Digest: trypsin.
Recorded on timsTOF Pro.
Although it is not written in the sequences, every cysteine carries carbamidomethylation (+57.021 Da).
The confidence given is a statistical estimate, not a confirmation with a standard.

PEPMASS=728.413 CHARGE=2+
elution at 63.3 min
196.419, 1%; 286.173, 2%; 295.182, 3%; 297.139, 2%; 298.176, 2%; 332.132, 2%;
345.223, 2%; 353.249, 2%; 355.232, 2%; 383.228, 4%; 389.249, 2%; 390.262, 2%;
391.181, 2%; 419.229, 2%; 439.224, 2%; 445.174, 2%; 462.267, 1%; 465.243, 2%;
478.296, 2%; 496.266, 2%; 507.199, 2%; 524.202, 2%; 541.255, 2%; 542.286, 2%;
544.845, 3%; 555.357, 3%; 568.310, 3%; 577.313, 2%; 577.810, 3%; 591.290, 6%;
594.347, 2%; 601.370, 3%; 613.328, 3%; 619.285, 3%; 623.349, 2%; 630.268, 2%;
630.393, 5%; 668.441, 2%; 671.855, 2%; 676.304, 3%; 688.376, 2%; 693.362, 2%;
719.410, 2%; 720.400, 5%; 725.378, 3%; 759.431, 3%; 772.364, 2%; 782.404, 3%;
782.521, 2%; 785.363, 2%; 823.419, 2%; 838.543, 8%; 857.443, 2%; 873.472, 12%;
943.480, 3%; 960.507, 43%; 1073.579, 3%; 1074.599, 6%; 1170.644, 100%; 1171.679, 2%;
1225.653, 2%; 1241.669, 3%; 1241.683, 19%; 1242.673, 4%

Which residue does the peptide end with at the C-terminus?
R, that is, arginine.

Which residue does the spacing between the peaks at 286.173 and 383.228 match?
gap=97.055; residue=proline (P); residue mass=97.053

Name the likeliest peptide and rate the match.
TLAPISNELQTIR (confidence 0.99)

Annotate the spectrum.
* 389.249 = y3 +TIR
* 630.393 = y5 +LQ
* 759.431 = y6 +E
* 873.472 = y7 +N
* 960.507 = y8 +S
* 1073.579 = y9 +I
* 1170.644 = y10 +P
* 1241.683 = y11 +A
* 286.173 = b3 +TLA
* 383.228 = b4 +P
* 943.480 = y8-NH3
* 577.313 = y10-NH3^2+
* 478.296 = b5-H2O
* 355.232 = a4
* 719.410 = prec-H2O^2+
* 298.176 = internal-PIS